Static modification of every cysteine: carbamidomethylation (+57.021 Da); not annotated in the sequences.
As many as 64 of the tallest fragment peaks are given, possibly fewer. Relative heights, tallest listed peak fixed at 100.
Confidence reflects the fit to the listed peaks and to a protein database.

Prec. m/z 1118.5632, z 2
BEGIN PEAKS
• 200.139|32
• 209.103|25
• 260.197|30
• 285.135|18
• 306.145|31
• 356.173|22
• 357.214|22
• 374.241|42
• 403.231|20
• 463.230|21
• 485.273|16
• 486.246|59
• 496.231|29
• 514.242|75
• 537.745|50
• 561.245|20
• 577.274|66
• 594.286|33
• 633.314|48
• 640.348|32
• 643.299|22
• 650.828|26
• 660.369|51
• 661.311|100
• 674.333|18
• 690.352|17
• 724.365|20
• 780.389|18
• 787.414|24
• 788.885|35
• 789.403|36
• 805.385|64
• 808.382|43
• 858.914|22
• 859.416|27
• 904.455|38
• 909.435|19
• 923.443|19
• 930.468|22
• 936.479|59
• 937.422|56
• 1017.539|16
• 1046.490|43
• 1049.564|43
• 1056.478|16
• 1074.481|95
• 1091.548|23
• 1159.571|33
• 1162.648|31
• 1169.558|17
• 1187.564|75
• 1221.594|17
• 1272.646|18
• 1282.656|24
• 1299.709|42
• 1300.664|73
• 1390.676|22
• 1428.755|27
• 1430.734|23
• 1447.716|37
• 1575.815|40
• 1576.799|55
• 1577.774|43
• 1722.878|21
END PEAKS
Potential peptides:
1. TGFAHFFEHLLFEGTQNIK | 99%
Mass error: +0.2 ppm
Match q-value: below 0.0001
Order not fixed by the main ion series: T1-F3, A4-H5, G14-Q16, I18-K19
Assignments:
AH internal: 209.103
y2: 260.197
HF internal: 285.135
b3: 306.145
FAH internal: 356.173
y3-NH3: 357.214
y3: 374.241
y4-NH3: 485.273
a5: 486.246
b5-H2O: 496.231
b5: 514.242
b9^2+: 537.745
HFFE internal: 561.245
b10^2+: 594.286
a6: 633.314
b6-H2O: 643.299
b11^2+: 650.828
y6: 660.369
b6: 661.311
b12^2+: 724.365
a7: 780.389
b13^2+: 788.885
b7: 808.382
b15-H2O^2+: 858.914
b15-H2O^2+ isotope: 859.416
b16-NH3^2+: 923.443
y8: 936.479
b8: 937.422
a9: 1046.490
y9: 1049.564
b9-H2O: 1056.478
b9: 1074.481
a10: 1159.571
y10: 1162.648
b10-H2O: 1169.558
b10: 1187.564
y11: 1299.709
y12: 1428.755
b12: 1447.716
y13: 1575.815
y14: 1722.878

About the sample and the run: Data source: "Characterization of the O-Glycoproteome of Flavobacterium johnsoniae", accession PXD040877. The specimen is from Flavobacterium johnsoniae UW101. Proteins were proteolysed with trypsin. The spectra were recorded on Orbitrap Fusion Lumos.